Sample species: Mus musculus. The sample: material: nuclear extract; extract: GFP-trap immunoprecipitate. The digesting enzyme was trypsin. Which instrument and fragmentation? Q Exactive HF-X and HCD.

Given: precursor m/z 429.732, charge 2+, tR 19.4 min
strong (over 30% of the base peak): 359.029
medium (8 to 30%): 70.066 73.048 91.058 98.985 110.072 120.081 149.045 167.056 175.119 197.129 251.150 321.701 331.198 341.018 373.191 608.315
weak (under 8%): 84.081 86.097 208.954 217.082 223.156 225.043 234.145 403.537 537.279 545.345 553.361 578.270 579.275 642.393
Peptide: LHAGAAYR
Probability correct: 0.99
Theoretical neutral mass: 857.4508 Da
Share of listed intensity explained: 18%
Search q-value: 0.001
Protein match: POU domain, class 3, transcription factor 1 (Pou3f1, P21952)
Position in protein: 38-45
Protein's organism: Mus musculus
Precursor neutral mass: 857.449 Da
Fragment ions: y1 at 175.119, y5 at 537.279, y6 at 608.315, y7^2 at 373.191, b2 at 251.150, a2 at 223.156, imm L/I at 86.097, imm H at 110.072